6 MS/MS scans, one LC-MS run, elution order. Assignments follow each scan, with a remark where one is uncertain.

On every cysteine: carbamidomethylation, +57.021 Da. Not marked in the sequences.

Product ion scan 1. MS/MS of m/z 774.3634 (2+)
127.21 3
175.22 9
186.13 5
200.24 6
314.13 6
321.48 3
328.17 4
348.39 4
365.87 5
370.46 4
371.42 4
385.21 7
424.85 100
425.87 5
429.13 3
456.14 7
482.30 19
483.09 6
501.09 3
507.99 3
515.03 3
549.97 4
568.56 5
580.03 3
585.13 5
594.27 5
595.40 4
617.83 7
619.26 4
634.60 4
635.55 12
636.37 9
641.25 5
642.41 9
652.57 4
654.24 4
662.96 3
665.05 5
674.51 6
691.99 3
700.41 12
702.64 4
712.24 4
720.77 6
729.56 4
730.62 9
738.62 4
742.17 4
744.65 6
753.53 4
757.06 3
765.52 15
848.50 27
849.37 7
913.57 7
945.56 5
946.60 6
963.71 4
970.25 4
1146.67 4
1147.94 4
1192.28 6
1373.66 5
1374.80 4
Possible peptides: {"AQNAAEN(deam)GRPYAER": "99%"}
Monoisotopic mass: 1546.7124 Da | Protein: ATP synthase gamma chain (atpG, A9W2R2) | Taxon: Methylorubrum extorquens
Identified fragments:
127.21 3 ?
175.22 9 y1
186.13 5 ?
200.24 6 b2
314.13 6 b3
321.48 3 ?
328.17 4 ?
348.39 4 ?
365.87 5 ?
370.46 4 ?
371.42 4 ?
385.21 7 b4
424.85 100 y7^2+
425.87 5 ?
429.13 3 ?
456.14 7 b5
482.30 19 y8^2+
483.09 6 ?
501.09 3 ?
507.99 3 ?
515.03 3 ?
549.97 4 ?
568.56 5 ?
580.03 3 ?
585.13 5 ?
594.27 5 ?
595.40 4 ?
617.83 7 ?
619.26 4 ?
634.60 4 ?
635.55 12 y5
636.37 9 ?
641.25 5 ?
642.41 9 ?
652.57 4 ?
654.24 4 ?
662.96 3 ?
665.05 5 ?
674.51 6 ?
691.99 3 ?
700.41 12 b7
702.64 4 ?
712.24 4 ?
720.77 6 ?
729.56 4 ?
730.62 9 ?
738.62 4 ?
742.17 4 ?
744.65 6 ?
753.53 4 ?
757.06 3 ?
765.52 15 p-H2O^2+
848.50 27 y7
849.37 7 y7 iso1
913.57 7 b9
945.56 5 y8-H2O
946.60 6 y8-NH3
963.71 4 y8
970.25 4 ?
1146.67 4 y10-NH3
1147.94 4 ?
1192.28 6 ?
1373.66 5 b13
1374.80 4 b13 iso1

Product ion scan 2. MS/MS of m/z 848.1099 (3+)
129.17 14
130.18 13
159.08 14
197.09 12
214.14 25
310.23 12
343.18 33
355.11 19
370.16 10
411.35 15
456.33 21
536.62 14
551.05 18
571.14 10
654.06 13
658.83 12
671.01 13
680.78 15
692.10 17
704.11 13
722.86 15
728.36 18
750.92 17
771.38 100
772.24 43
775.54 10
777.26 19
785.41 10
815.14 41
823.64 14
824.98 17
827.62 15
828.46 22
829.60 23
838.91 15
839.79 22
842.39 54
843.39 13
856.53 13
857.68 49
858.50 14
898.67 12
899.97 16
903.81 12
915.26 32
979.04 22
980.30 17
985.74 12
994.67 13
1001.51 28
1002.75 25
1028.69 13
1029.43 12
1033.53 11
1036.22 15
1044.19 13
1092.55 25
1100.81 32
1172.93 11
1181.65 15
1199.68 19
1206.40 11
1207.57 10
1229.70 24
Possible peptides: {"VNWSVKN(deam)GDPSKGETNTATVLPVK": "95%"}
Monoisotopic mass: 2541.3075 Da
Identified fragments:
129.17 14 y1-H2O
130.18 13 ?
159.08 14 imm W
197.09 12 b2-NH3
214.14 25 b2
310.23 12 ?
343.18 33 y3
355.11 19 ?
370.16 10 ?
411.35 15 ?
456.33 21 y4
536.62 14 ?
551.05 18 ?
571.14 10 ?
654.06 13 ?
658.83 12 ?
671.01 13 ?
680.78 15 ?
692.10 17 ?
704.11 13 ?
722.86 15 y14^2+
728.36 18 ?
750.92 17 ?
771.38 100 y15^2+
772.24 43 ?
775.54 10 ?
777.26 19 ?
785.41 10 ?
815.14 41 y23^3+
823.64 14 ?
824.98 17 ?
827.62 15 ?
828.46 22 y8
829.60 23 ?
838.91 15 ?
839.79 22 ?
842.39 54 p-H2O^3+
843.39 13 ?
856.53 13 ?
857.68 49 y17^2+
858.50 14 ?
898.67 12 ?
899.97 16 ?
903.81 12 ?
915.26 32 y18^2+
979.04 22 y19^2+
980.30 17 ?
985.74 12 ?
994.67 13 b19^2+
1001.51 28 b9
1002.75 25 ?
1028.69 13 y20^2+
1029.43 12 ?
1033.53 11 ?
1036.22 15 ?
1044.19 13 b20^2+
1092.55 25 ?
1100.81 32 b21^2+
1172.93 11 ?
1181.65 15 ?
1199.68 19 ?
1206.40 11 ?
1207.57 10 ?
1229.70 24 y12

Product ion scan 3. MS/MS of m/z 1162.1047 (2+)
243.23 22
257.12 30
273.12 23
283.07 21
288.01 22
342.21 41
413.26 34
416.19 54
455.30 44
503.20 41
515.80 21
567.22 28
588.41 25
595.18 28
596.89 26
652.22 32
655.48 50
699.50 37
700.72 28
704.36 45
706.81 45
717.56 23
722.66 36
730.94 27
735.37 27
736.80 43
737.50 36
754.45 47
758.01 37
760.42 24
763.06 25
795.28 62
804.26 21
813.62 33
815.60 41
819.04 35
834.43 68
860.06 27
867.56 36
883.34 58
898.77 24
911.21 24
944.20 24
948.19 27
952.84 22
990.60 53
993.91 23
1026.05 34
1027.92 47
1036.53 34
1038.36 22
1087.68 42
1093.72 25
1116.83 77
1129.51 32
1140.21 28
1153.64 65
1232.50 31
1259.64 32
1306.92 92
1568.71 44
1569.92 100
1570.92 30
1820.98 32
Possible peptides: {"NKVLAEVPVGVEPEGMGLSPDGK via the M+1 peak": "99%"}
Monoisotopic mass: 2321.1937 Da
Identified fragments:
243.23 22 b2
257.12 30 ?
273.12 23 ?
283.07 21 ?
288.01 22 ?
342.21 41 b3
413.26 34 ?
416.19 54 y4
455.30 44 b4
503.20 41 y5
515.80 21 ?
567.22 28 ?
588.41 25 ?
595.18 28 ?
596.89 26 ?
652.22 32 ?
655.48 50 b6
699.50 37 ?
700.72 28 ?
704.36 45 ?
706.81 45 ?
717.56 23 ?
722.66 36 ?
730.94 27 ?
735.37 27 ?
736.80 43 ?
737.50 36 b7-NH3
754.45 47 b7
758.01 37 ?
760.42 24 ?
763.06 25 ?
795.28 62 ?
804.26 21 y8
813.62 33 ?
815.60 41 ?
819.04 35 ?
834.43 68 b8-NH3 or y17^2+
860.06 27 ?
867.56 36 ?
883.34 58 ?
898.77 24 ?
911.21 24 ?
944.20 24 ?
948.19 27 ?
952.84 22 ?
990.60 53 y10 or b10-NH3
993.91 23 ?
1026.05 34 ?
1027.92 47 ?
1036.53 34 ?
1038.36 22 ?
1087.68 42 y11
1093.72 25 ?
1116.83 77 ?
1129.51 32 ?
1140.21 28 ?
1153.64 65 ?
1232.50 31 ?
1259.64 32 ?
1306.92 92 ?
1568.71 44 y16
1569.92 100 ?
1570.92 30 ?
1820.98 32 ?

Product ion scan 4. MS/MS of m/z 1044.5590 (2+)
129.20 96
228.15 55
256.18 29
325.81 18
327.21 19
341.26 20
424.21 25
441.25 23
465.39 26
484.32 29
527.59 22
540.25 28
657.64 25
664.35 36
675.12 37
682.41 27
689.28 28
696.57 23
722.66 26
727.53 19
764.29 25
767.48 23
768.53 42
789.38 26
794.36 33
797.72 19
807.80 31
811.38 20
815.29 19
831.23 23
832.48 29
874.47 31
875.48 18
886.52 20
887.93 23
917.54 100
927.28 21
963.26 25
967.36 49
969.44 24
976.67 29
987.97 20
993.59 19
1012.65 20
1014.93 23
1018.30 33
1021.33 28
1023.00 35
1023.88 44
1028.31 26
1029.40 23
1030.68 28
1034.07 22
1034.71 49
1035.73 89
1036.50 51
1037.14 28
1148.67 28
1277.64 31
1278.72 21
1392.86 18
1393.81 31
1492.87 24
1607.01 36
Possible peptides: no peptide assigned

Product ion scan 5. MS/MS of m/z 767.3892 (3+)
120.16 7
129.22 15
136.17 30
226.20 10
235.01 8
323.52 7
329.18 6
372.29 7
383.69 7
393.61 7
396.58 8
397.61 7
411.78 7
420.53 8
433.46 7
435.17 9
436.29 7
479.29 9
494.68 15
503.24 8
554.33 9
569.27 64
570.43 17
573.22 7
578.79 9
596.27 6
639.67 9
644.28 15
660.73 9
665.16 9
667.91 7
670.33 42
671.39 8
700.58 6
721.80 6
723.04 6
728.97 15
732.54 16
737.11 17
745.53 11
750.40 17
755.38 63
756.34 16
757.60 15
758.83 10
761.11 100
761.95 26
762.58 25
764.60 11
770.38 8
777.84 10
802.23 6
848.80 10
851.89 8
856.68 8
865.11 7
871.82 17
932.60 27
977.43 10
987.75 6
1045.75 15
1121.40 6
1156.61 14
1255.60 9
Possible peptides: {"(carb)-GQESQALVKDGVLYVTGSYSR": "35%"}
Identified fragments:
120.16 7 ?
129.22 15 ?
136.17 30 imm Y
226.20 10 ?
235.01 8 ?
323.52 7 ?
329.18 6 ?
372.29 7 ?
383.69 7 ?
393.61 7 ?
396.58 8 ?
397.61 7 ?
411.78 7 ?
420.53 8 ?
433.46 7 ?
435.17 9 ?
436.29 7 ?
479.29 9 ?
494.68 15 ?
503.24 8 ?
554.33 9 ?
569.27 64 y5
570.43 17 y5 iso1
573.22 7 b5
578.79 9 b11^2+
596.27 6 ?
639.67 9 ?
644.28 15 b6
660.73 9 ?
665.16 9 ?
667.91 7 ?
670.33 42 y6
671.39 8 y6 iso1
700.58 6 ?
721.80 6 ?
723.04 6 ?
728.97 15 ?
732.54 16 ?
737.11 17 ?
745.53 11 ?
750.40 17 ?
755.38 63 ?
756.34 16 ?
757.60 15 b14-H2O^2+
758.83 10 ?
761.11 100 p-H2O^3+
761.95 26 ?
762.58 25 ?
764.60 11 ?
770.38 8 ?
777.84 10 ?
802.23 6 ?
848.80 10 ?
851.89 8 ?
856.68 8 ?
865.11 7 ?
871.82 17 ?
932.60 27 y8
977.43 10 ?
987.75 6 ?
1045.75 15 ?
1121.40 6 ?
1156.61 14 b11
1255.60 9 b12

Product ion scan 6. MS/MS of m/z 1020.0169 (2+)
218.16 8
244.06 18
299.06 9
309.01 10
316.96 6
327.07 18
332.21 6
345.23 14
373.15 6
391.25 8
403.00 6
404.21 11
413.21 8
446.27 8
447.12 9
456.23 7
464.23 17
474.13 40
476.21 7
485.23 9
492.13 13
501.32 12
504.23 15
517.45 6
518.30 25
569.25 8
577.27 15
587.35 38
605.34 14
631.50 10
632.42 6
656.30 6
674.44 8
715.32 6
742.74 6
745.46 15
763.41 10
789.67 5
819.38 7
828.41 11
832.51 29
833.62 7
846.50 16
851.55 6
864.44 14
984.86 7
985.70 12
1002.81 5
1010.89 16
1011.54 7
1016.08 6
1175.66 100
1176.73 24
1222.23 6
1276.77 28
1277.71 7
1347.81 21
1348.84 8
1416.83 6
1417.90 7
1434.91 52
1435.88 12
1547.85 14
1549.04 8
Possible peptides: {"TN(deam)GAFLSATPFVSNINWAK": "95%"}
Monoisotopic mass: 2038.0160 Da
Identified fragments:
218.16 8 y2
244.06 18 ?
299.06 9 ?
309.01 10 ?
316.96 6 ?
327.07 18 b4-H2O
332.21 6 ?
345.23 14 b4
373.15 6 ?
391.25 8 ?
403.00 6 ?
404.21 11 y3
413.21 8 ?
446.27 8 ?
447.12 9 ?
456.23 7 ?
464.23 17 a5
474.13 40 b5-H2O
476.21 7 ?
485.23 9 ?
492.13 13 b5
501.32 12 y4-NH3
504.23 15 ?
517.45 6 ?
518.30 25 y4
569.25 8 ?
577.27 15 a6
587.35 38 b6-H2O
605.34 14 b6
631.50 10 y5
632.42 6 ?
656.30 6 ?
674.44 8 b7-H2O or y12^2+
715.32 6 ?
742.74 6 ?
745.46 15 y6
763.41 10 b8
789.67 5 ?
819.38 7 ?
828.41 11 ?
832.51 29 y7
833.62 7 y7 iso1
846.50 16 b9-H2O
851.55 6 ?
864.44 14 b9
984.86 7 ?
985.70 12 ?
1002.81 5 ?
1010.89 16 p-H2O^2+
1011.54 7 ?
1016.08 6 ?
1175.66 100 y10
1176.73 24 y10 iso1
1222.23 6 ?
1276.77 28 y11
1277.71 7 ?
1347.81 21 y12
1348.84 8 y12 iso1
1416.83 6 y13-H2O
1417.90 7 y13-NH3
1434.91 52 y13
1435.88 12 y13 iso1
1547.85 14 y14
1549.04 8 y14 iso1

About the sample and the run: The sample is from Methylorubrum extorquens PA1. The study examines how rare-earth elements such as La3+ regulate methanol dehydrogenases and other proteins in the phyllosphere bacterium Methylobacterium extorquens PA1. Proteomes of bacteria recovered from Arabidopsis thaliana leaves (in planta) were compared with those of bacteria grown on plates, and La3+-regulated proteins were identified in defined media. Sample details: strain: PA1; material: bacterial cells; setting: in planta (Arabidopsis thaliana phyllosphere). Cleavage enzyme: trypsin. Instrument: Orbitrap Fusion (fragmentation by HCD). Low-resolution MS/MS; allow 0.5 m/z on fragment masses.